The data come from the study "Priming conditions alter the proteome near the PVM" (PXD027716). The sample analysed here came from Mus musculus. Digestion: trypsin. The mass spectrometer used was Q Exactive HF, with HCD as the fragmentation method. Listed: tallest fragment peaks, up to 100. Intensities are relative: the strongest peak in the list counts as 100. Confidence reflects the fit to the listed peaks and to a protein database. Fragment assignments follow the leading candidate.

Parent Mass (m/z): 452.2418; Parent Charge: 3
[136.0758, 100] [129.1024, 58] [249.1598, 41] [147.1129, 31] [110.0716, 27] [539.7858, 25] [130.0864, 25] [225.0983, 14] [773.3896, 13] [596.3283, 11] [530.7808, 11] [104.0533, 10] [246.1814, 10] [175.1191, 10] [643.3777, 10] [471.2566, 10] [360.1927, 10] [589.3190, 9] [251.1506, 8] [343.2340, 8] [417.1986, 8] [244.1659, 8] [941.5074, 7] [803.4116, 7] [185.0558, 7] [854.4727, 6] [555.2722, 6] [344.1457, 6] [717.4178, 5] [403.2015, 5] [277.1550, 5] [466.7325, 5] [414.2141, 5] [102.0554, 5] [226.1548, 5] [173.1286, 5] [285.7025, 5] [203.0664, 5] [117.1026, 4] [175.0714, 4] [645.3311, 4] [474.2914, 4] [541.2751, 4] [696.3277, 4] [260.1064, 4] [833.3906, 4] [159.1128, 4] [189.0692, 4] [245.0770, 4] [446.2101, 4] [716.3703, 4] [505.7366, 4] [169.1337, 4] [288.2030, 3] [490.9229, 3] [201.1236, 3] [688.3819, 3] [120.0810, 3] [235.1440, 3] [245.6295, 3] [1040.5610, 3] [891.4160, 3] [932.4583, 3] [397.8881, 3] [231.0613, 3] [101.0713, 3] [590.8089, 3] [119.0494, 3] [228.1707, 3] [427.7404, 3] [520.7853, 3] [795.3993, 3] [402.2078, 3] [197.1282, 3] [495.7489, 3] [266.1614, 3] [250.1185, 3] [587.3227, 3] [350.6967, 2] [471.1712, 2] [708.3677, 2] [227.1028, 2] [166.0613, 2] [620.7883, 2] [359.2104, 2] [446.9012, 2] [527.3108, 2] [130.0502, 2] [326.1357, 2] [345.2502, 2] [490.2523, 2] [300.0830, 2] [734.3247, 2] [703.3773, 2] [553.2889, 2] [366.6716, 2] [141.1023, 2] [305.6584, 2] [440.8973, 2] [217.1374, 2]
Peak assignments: 136.0758 = immonium Y, 129.1024 = y_1-H2O, 249.1598 = a_2, 147.1129 = y_1, 110.0716 = immonium H, 539.7858 = y_9²⁺, 130.0864 = y_1-NH3, 225.0983 = HS internal, 596.3283 = y_10²⁺, 530.7808 = y_9-H2O²⁺, 246.1814 = y_2, 471.2566 = y_8²⁺, 360.1927 = y_9³⁺, 589.3190 = y_5, 251.1506 = LH internal, 941.5074 = y_8, 854.4727 = y_7, 555.2722 = b_9²⁺, 344.1457 = DEV internal, 717.4178 = y_6, 277.1550 = b_2, 414.2141 = b_3, 102.0554 = immonium E, 173.1286 = y_3²⁺, 474.2914 = y_4, 245.0770 = DE internal, 505.7366 = b_8²⁺, 397.8881 = y_10³⁺, 228.1707 = y_2-H2O, 427.7404 = y_7²⁺, 266.1614 = HK internal, 587.3227 = y_10-H2O²⁺, 350.6967 = y_6-NH3²⁺, 359.2104 = y_6²⁺, 326.1357 = DEV-H2O internal, 345.2502 = y_3, 490.2523 = HSHK internal
Call: YLHSHKDEVVK (secure)
Mods: none | Theoretical neutral mass: 1353.7041 Da | Explained intensity: 65% | Bond coverage: 10 of 10 | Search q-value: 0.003 | Taxon: Mus musculus | Measured neutral mass: 1353.704 Da